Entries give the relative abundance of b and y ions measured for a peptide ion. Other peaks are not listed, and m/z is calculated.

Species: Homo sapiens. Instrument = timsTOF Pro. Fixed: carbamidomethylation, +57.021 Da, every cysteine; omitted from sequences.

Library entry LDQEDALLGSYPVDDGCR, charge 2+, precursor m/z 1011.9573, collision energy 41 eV
392.171	49	y3
486.219	81	b4
601.246	24	b5
622.225	81	y5
672.284	26	b6
721.293	50	y6
785.368	25	b7
818.346	55	y7
898.452	59	b8
955.473	100	b9
981.409	45	y8
1042.505	11	b10
1068.442	22	y9
1125.463	22	y10
1205.568	44	b11
1238.547	34	y11
1351.631	26	y12
1537.695	29	y14

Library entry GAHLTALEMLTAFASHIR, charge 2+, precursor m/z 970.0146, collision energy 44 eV
266.125	44	b3
379.209	84	b4
425.262	25	y3
480.257	99	b5
512.294	75	y4
551.294	31	b6
583.331	49	y5
664.378	100	b7
730.399	15	y6
793.420	51	b8
801.437	32	y7
902.484	34	y8
924.461	56	b9
1015.568	47	y9
1037.545	36	b10
1138.593	70	b11
1146.609	28	y10
1275.651	45	y11
1388.735	22	y12
1459.773	49	y13
1560.820	10	y14
1673.904	10	y15

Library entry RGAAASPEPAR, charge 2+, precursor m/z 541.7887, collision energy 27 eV
343.209	64	y3
569.304	16	y5
656.336	100	y6
740.369	36	b8
926.469	42	y10

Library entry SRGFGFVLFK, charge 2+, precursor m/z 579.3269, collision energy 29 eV
244.140	70	b2
294.181	27	y2
407.265	58	y3
506.334	43	y4
652.320	86	b6
710.424	47	y6
751.389	54	b7
864.473	100	b8
1011.541	58	b9

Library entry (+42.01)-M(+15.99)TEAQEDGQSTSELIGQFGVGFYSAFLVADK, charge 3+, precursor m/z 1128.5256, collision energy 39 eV
262.140	69	y2
333.177	100	y3
432.245	97	y4
545.329	84	y5
687.359	13	y13 2+
692.398	39	y6
760.893	51	y14 2+
763.435	31	y7
850.467	76	y8
909.975	69	y17 2+
966.517	84	y18 2+
1013.530	89	y9
1125.078	80	y21 2+
1160.599	41	y10
1168.594	91	y22 2+
1217.620	79	y11
1373.710	34	y13
1648.837	66	y15

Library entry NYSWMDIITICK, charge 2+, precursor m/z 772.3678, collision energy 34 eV
278.114	56	b2
307.143	49	y2
365.146	100	b3
420.228	73	y3
521.275	39	y4
634.359	10	y5
747.443	11	y6
862.470	22	y7
993.511	40	y8
1023.460	12	b8
1179.590	21	y9
1266.622	44	y10

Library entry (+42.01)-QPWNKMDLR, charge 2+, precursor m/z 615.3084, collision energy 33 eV
268.129	86	b2
568.251	100	b4
662.365	54	y5
776.408	82	y6
827.387	14	b6
962.488	46	y7
1055.498	14	b8
1059.540	66	y8

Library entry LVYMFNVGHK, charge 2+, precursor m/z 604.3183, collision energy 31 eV
341.193	100	y3
376.223	55	b3
440.262	18	y4
701.373	87	y6
867.443	83	b7
995.477	70	y8

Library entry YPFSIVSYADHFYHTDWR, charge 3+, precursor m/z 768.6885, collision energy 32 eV
261.123	56	b2
361.198	91	y2
408.192	69	b3
476.225	51	y3
512.735	51	y7 2+
581.265	79	y8 2+
608.308	33	b5
638.778	13	y9 2+
640.801	50	b11 2+
674.297	26	y10 2+
707.376	10	b6
714.332	13	y5
714.335	66	b12 2+
799.345	26	y12 2+
848.879	26	y13 2+
877.395	50	y6
905.421	74	y14 2+
914.920	47	b15 2+
948.937	100	y15 2+
972.434	93	b16 2+
1022.471	49	y16 2+
1024.464	24	y7
1070.997	31	y17 2+
1143.536	27	b10
1161.522	23	y8
1280.595	22	b11

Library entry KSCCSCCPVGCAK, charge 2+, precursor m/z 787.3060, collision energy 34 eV
378.181	100	y3
435.202	69	y4
536.196	91	b4
631.323	78	y6
791.354	31	y7
943.289	28	b7
951.385	64	y8
1038.417	52	y9
1040.342	15	b8
1139.410	28	b9
1358.478	39	y11
1427.499	28	b12
1445.510	31	y12

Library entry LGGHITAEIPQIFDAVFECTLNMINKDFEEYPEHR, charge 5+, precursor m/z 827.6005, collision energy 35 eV
538.273	64	y4
559.304	51	b11 2+
579.325	83	b6
701.337	72	y5
779.405	29	b8
830.379	75	y6
854.393	100	y13 2+
892.489	64	b9
911.415	100	y14 2+
1018.481	66	y16 2+
1098.496	68	y17 2+
1117.600	29	b11
1163.017	29	y18 2+
1236.552	82	y19 2+
1286.086	57	y20 2+
1321.604	34	y21 2+
1452.652	47	y23 2+
1576.739	42	y12

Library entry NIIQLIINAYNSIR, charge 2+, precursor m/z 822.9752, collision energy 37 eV
228.134	100	b2
341.218	48	b3
469.277	46	b4
489.278	21	y4
582.361	53	b5
652.341	48	y5
695.445	48	b6
723.378	39	y6
808.529	81	b7
837.421	39	y7
922.572	24	b8
950.505	45	y8
993.609	48	b9
1063.589	80	y9
1176.674	43	y10
1270.715	9	b11
1304.732	36	y11
1417.816	9	y12